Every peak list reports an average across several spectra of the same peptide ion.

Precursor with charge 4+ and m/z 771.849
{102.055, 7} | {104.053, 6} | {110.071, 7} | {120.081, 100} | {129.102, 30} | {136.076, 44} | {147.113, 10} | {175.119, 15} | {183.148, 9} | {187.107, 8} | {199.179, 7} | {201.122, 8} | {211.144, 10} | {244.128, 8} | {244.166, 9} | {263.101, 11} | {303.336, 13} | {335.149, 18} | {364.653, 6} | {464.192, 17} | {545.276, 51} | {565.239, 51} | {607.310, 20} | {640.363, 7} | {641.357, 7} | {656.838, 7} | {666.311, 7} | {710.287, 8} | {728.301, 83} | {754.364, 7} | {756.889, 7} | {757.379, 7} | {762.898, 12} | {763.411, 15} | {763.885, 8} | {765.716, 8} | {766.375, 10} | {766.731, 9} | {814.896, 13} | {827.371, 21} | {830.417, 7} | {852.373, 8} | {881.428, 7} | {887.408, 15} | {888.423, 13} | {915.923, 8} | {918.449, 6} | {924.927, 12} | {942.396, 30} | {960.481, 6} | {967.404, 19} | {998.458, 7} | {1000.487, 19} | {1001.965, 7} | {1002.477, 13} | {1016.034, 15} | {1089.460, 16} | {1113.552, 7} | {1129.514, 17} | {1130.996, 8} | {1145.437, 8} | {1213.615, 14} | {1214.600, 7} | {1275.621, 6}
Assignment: KDAMVPMGGLLC[+57.0215]MKDNSFFDVYTEC[+57.0215]R
Conf.: 0.99
Modified residues: carbamidomethylation on C12 and carbamidomethylation on C25
Calculated mass: 3083.3683 Da
Intensity explained: 60%
Backbone bonds with an ion: 13 of 25
Ion assignments: Imm-E = 102.055, Imm-M = 104.053, Imm-F = 120.081, Imm-Y = 136.076, y(1) = 175.119, b(2) = 244.128, FD internal = 263.101, y(2) = 335.149, y(5)^2 = 364.653, y(3) = 464.192, b(5) = 545.276, y(4) = 565.239, y(5)-H2O = 710.287, y(5) = 728.301, y(6) = 827.371, b(9) = 887.408, b(9) 13C = 888.423, b(17)-H2O^2 = 915.923, b(17)^2 = 924.927, y(7) = 942.396, b(18)^2 = 998.458, b(10) = 1000.487, y(8) = 1089.460, b(20)^2 = 1129.514

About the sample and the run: Organism of origin: Escherichia coli. Fragmented using HCD.